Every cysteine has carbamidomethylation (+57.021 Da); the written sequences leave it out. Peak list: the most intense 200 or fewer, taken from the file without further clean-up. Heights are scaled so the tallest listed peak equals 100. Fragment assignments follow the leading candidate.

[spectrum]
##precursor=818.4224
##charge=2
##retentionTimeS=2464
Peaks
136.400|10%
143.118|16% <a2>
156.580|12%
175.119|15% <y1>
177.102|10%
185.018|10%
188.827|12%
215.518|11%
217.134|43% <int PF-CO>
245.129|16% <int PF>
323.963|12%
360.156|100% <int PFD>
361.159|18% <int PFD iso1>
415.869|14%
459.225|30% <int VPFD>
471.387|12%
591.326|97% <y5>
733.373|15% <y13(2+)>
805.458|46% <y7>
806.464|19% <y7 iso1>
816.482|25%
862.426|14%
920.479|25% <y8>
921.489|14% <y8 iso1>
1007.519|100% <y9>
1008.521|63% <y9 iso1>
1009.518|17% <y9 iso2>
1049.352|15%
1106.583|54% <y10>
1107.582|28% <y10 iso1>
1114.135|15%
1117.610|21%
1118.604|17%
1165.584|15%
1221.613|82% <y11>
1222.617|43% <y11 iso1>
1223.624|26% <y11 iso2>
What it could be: {"AVPFDVSDTIPVGYR": 0.99}
Calculated monoisotopic mass: 1634.8304 Da
Error: -0.1 ppm
Cleavages seen: 8 of 14
Protein match: T9SS C-terminal target domain-containing protein (Fjoh_2703, A5FGD6)
Species: Flavobacterium johnsoniae
Stretches of unproven order: A1-V2, P3-F4, T9-I10, P11-Y14

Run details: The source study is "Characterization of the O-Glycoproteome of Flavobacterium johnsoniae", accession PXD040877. Sample source (organism): Flavobacterium johnsoniae UW101. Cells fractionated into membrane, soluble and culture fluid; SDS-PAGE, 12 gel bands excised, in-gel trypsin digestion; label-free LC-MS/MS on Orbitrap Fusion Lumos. Conditions of this sample: strain: UW101; extract: SDS-PAGE gel bands, trypsin digest. Proteins were subjected to digestion with trypsin. Data were collected on Orbitrap Fusion Lumos.